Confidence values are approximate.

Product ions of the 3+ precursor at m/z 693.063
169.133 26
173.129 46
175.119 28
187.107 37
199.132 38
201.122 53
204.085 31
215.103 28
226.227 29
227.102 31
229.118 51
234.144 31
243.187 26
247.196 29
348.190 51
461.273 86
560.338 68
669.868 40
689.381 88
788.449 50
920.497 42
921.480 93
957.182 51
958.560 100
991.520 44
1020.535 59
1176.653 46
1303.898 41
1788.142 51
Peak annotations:
201.122,internal-VE-CO
229.118,internal-VE
234.144,y2+
348.190,y3+
461.273,y4+
560.338,y5+
689.381,y6+
788.449,y7+
921.480,b8+
958.560,y9+
1020.535,b9+
1176.653,b11+
Putative IDs:
- KFGLVFDNVVGIVEVINSK	secure
Modified residues: none
Chemical formula: C97H157N23O27
Bonds covered: 10 of 18
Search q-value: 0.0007
Precursor neutral mass: 2076.167 Da

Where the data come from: Sample source (organism): Canis lupus familiaris. Conditions of this sample: strain: MDCK; material: cells; genotype: FLAG-tagged ASK1 stable expression with tetracycline-inducible Scrib shRNA; extract: biotin switch, anti-FLAG immunoprecipitation of ASK1, trypsin digest. Proteins were proteolysed with trypsin. Instrument = Q Exactive.